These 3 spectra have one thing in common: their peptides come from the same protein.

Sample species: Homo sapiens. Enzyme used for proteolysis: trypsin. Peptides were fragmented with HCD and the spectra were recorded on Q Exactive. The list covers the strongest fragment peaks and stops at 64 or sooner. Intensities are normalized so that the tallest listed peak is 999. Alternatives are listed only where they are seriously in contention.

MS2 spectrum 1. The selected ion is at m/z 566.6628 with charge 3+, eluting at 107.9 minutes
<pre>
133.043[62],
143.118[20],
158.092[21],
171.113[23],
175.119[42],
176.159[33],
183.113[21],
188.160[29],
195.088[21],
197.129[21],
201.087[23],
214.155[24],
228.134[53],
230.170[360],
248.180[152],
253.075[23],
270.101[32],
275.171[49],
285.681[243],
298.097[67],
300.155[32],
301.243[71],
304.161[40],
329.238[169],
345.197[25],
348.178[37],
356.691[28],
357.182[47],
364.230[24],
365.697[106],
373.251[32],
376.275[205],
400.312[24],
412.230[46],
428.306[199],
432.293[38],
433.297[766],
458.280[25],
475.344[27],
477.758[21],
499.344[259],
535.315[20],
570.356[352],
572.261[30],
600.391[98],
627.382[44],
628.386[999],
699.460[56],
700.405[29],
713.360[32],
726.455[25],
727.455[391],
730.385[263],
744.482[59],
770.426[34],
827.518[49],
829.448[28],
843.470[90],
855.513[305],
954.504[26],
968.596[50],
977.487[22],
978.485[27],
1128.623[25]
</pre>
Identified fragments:
- immonium C(cam), 133.043
- int. VA-CO, 143.118
- int. VA, 171.113
- int. HG, 195.088
- int. AE, 201.087
- int. VQ, 228.134
- tag ion, 230.170
- int. C[Carbamidomethyl]H-CO, 270.101
- y3++, 285.681
- int. C[Carbamidomethyl]H, 298.097
- int. VAE, 300.155
- a1, 301.243
- b1, 329.238
- y4-NH3++, 357.182
- y4++, 365.697
- y1, 376.275
- a2, 400.312
- b2, 428.306
- y2, 433.297
- y6-NH3++, 477.758
- b3, 499.344
- y3, 570.356
- a4, 600.391
- b4, 628.386
- a5, 699.460
- y4-NH3, 713.360
- b5, 727.455
- y4, 730.385
- a6, 827.518
- y5, 843.470
- b6, 855.513
- y6-NH3, 954.504
- b7, 968.596
- b8, 1128.623
Ranking: {"[TMT6plex]-VVAEVQIC[Carbamidomethyl]HGK[TMT6plex]": "99%"}

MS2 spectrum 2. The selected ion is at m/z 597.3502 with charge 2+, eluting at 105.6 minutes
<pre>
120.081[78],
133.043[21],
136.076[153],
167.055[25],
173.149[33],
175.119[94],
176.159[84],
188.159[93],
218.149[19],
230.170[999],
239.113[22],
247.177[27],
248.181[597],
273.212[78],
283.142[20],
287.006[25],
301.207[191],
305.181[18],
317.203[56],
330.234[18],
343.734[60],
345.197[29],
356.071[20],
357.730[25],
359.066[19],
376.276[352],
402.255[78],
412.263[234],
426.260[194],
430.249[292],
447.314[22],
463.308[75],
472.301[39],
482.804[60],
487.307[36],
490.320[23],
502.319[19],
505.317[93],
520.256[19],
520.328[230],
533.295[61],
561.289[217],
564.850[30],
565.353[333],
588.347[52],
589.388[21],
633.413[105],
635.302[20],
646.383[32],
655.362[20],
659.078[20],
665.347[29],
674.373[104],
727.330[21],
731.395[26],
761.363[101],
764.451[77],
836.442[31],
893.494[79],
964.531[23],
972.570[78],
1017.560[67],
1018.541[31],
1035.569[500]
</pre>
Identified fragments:
- tag ion, 230.170
- a1, 273.212
- b1, 301.207
- y1, 376.276
- a2, 402.255
- b2, 430.249
- y2, 463.308
- y3-H2O, 502.319
- y3, 520.328
- a3, 533.295
- b3, 561.289
- precursor-H2O++, 588.347
- y4, 633.413
- a4, 646.383
- b4, 674.373
- b5, 731.395
- y5, 764.451
- y6, 893.494
Ranking: {"[TMT6plex]-AEMIGSK[TMT6plex]": "99%"}

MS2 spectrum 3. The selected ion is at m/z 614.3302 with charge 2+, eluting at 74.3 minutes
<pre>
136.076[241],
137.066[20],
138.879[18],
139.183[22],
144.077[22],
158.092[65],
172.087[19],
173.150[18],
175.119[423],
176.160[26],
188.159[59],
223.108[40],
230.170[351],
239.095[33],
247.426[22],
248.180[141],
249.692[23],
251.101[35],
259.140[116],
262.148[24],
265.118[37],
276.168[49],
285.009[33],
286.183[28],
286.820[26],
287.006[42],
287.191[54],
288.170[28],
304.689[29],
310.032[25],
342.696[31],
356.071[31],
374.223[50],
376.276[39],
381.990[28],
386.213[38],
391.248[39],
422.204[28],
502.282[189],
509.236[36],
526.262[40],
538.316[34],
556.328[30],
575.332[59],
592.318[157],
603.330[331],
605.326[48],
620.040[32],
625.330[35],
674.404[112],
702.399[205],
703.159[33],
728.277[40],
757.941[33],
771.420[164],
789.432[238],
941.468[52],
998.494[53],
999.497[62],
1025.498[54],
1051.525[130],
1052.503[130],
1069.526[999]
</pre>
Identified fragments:
- immonium Y, 136.076
- y1-NH3, 158.092
- y1, 175.119
- int. SY-CO, 223.108
- tag ion, 230.170
- int. SY, 251.101
- y2-NH3, 259.140
- int. YT, 265.118
- y2, 276.168
- b1, 287.191
- b2, 374.223
- y3-NH3, 422.204
- b3, 502.282
- y4-NH3, 509.236
- y4, 526.262
- a4, 575.332
- b4, 603.330
- precursor-H2O++, 605.326
- y5, 625.330
- a5, 674.404
- b5, 702.399
- b6-H2O, 771.420
- b6, 789.432
- y8, 941.468
Ranking: {"[TMT6plex]-GSQTVSYTR": "99%"}

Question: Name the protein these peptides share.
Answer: IgGFc-binding protein (FCGBP, Q9Y6R7).